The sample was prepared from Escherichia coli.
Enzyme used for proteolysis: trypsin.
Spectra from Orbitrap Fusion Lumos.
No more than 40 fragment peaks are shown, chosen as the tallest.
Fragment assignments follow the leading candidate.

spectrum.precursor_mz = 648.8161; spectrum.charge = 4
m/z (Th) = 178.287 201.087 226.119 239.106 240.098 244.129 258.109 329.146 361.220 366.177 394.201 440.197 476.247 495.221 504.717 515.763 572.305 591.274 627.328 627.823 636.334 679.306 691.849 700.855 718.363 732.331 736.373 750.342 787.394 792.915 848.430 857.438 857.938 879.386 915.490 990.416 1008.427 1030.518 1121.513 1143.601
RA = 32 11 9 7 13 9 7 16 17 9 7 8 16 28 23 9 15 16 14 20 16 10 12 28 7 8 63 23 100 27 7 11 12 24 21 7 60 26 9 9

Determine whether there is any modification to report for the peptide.
No reportable modification.

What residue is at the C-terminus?
Arginine, R.

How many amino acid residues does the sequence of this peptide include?
Peptide length = 23 residues.

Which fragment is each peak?
201.087 int AE
239.106 b4-H2O(2+)
240.098 int EQ-H2O
244.129 int DK
258.109 int EQ
329.146 int AEQ
361.220 y3
366.177 b3
394.201 y7(2+)
440.197 b8(2+)
476.247 y4
495.221 b4
504.717 b9(2+)
515.763 y9(2+)
572.305 y10(2+)
591.274 y5
627.328 y11-H2O(2+)
627.823 y11-NH3(2+)
636.334 y11(2+)
679.306 b6
691.849 y12-H2O(2+)
700.855 y12(2+)
732.331 b7-H2O
736.373 y13(2+)
750.342 b7
787.394 y7
792.915 y14(2+)
848.430 y15-H2O(2+)
857.438 y15(2+)
857.938 y15(2+) M+1
879.386 b8
915.490 y8
990.416 b9-H2O
1008.427 b9
1030.518 y9
1121.513 b10
1143.601 y10

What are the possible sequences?
LDHEPSAEEIAEQLDKPVDDVSR (99%)

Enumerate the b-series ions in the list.
b3, b4, b6, b7, b8, b9 and b10.

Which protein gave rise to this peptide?
RNA polymerase sigma factor RpoS (rpoS, P13445), residues 189 to 211.